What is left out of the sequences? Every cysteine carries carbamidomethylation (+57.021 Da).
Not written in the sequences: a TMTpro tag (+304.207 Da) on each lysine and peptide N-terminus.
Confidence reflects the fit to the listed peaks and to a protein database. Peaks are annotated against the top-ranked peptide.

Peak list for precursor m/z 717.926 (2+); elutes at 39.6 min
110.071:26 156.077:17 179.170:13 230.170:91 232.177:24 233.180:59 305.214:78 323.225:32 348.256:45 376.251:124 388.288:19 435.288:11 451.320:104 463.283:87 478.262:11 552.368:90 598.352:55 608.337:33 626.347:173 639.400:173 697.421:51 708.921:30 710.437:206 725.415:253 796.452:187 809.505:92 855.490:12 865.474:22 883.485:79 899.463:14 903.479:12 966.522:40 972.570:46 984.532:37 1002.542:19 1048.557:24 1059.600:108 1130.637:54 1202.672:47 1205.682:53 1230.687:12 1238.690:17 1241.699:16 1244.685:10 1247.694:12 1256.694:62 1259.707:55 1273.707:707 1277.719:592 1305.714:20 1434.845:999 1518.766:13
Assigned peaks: 451.320 y1+ +K, 552.368 y2+ +T, 639.400 y3+ +S, 710.437 y4+ +A, 809.505 y5+ +V, 972.570 y6+ +Y, 1059.600 y7+ +S, 376.251 b1+ +A, 463.283 b2+ +S, 626.347 b3+ +Y, 725.415 b4+ +V, 796.452 b5+ +A, 883.485 b6+ +S, 984.532 b7+ +T, 608.337 b3-H2O+, 865.474 b6-H2O+, 966.522 b7-H2O+, 348.256 a1+, 435.288 a2+, 598.352 a3+, 697.421 a4+, 855.490 a6+, 708.921 p-H2O++, 1434.845 p+, 305.214 whole tag
Peptide: ASYVASTK 99%
Intensity explained: 61%
Bond coverage: 7 of 7
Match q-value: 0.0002
Precursor neutral mass: 1433.837 Da

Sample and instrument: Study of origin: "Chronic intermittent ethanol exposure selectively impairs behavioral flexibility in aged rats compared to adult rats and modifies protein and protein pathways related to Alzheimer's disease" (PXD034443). Sample species: Rattus norvegicus. Sample conditions: material: hippocampus; time: aged (70 weeks old at start); tmt mix: ethanol gavage and water gavage rats; fraction: 9. The sample was digested using trypsin. The mass spectrometer used for acquisition was Q Exactive HF.